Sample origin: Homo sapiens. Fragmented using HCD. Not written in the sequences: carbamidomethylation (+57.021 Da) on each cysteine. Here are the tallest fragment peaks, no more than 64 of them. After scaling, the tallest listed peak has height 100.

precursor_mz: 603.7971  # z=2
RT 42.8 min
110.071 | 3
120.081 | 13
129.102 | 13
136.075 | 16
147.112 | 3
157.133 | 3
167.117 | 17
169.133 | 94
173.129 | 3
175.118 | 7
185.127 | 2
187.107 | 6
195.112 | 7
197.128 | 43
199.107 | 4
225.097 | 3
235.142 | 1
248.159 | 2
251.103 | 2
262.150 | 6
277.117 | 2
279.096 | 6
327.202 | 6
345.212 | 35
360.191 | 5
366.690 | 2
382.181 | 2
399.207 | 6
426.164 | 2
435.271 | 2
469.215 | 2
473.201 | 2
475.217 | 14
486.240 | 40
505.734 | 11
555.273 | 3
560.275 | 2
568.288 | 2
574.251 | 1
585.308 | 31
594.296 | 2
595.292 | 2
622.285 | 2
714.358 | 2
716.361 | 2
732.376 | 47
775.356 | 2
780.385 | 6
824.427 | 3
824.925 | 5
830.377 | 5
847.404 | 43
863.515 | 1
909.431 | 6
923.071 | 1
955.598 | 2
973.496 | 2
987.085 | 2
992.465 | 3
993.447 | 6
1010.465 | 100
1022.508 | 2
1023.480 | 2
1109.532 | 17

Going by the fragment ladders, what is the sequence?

Taking the precursor at m/z 603.7971 with its charge of 2+, we get a neutral mass of 1205.580 Da.

y series, read from the C-terminus, starting from water plus a proton (19.018):
y1 175.118: +156.100 = R
y2 262.150: +87.032 = S
y3 399.207: +137.057 = H
y4 486.240: +87.033 = S
y5 585.308: +99.068 = V
y6 732.376: +147.068 = F
y7 847.404: +115.028 = D
y8 1010.465: +163.061 = Y
y9 1109.532: +99.067 = V
From: last y ion; to: whole peptide (MH+); difference: 97.05 = P

b-ion ladder, read starting at the N-terminus, from a single proton (1.007):
b2 197.128: +196.121 = possibly P + V
b3 360.191: +163.063 = Y
b4 475.217: +115.026 = D
b5 622.285: +147.068 = F

This spectrum was matched to PVYDFVSHSR, which has a computed mass of 1205.583 Da.

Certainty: firm
Explained peaks: 110.071 immonium H | 120.081 immonium F | 136.075 immonium Y | 169.133 a2+ | 175.118 y1+ | 187.107 VS internal | 197.128 b2+ | 225.097 SH internal | 251.103 YD-CO internal | 262.150 y2+ | 279.096 YD internal | 360.191 b3+ | 366.690 y6++ | 382.181 y3-NH3+ | 399.207 y3+ | 426.164 YDF internal | 469.215 y4-NH3+ | 475.217 b4+ | 486.240 y4+ | 505.734 y8++ | 555.273 y9++ | 585.308 y5+ | 622.285 b5+ | 732.376 y6+ | 830.377 y7-NH3+ | 847.404 y7+ | 993.447 y8-NH3+ | 1010.465 y8+ | 1109.532 y9+